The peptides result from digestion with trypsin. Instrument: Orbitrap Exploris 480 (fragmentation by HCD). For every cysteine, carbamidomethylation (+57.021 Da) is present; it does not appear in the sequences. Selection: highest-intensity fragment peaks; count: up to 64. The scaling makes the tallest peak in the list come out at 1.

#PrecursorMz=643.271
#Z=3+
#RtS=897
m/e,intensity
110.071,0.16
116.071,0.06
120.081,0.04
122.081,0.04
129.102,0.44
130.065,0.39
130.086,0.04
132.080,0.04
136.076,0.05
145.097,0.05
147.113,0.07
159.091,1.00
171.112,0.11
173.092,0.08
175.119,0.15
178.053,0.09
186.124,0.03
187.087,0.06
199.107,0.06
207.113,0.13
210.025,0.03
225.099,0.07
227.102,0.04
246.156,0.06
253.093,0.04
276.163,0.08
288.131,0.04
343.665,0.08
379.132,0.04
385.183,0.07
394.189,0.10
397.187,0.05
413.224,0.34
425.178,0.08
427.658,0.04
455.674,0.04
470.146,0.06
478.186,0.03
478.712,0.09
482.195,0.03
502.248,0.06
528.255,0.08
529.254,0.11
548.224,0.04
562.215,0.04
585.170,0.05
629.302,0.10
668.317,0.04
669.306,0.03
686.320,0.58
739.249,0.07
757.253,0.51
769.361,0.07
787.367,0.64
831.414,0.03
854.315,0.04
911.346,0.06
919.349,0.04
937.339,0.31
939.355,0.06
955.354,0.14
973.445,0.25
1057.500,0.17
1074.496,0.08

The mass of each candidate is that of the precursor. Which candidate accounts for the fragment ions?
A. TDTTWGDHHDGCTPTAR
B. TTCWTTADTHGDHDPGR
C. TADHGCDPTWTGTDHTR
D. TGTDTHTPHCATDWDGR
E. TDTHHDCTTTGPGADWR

Chosen: C (TADHGCDPTWTGTDHTR). Matched ions (b and y): 2 for A, 1 for B, 21 for C, 1 for D and 1 for E.

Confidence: 99%
Peak labels: 110.071 [imm. H]; 145.097 [a2]; 159.091 [imm. W]; 171.112 [internal PT-CO]; 173.092 [b2]; 175.119 [y1]; 199.107 [internal PT]; 207.113 [y3 2+]; 225.099 [internal DH-CO]; 253.093 [internal DH]; 276.163 [y2]; 288.131 [internal TW]; 343.665 [y6 2+]; 379.132 [b7 2+]; 385.183 [y7-H2O 2+]; 394.189 [y7 2+]; 413.224 [y3]; 425.178 [b4]; 427.658 [b8 2+]; 470.146 [internal DHGC]; 478.186 [b9 2+]; 478.712 [y8-NH3 2+]; 482.195 [b5]; 528.255 [y4]; 562.215 [b10-H2O 2+]; 629.302 [y5]; 668.317 [y6-H2O]; 686.320 [y6]; 739.249 [b7-H2O]; 757.253 [b7]; 769.361 [y7-H2O]; 787.367 [y7]; 854.315 [b8]; 937.339 [b9-H2O]; 955.354 [b9]; 973.445 [y8]; 1074.496 [y9]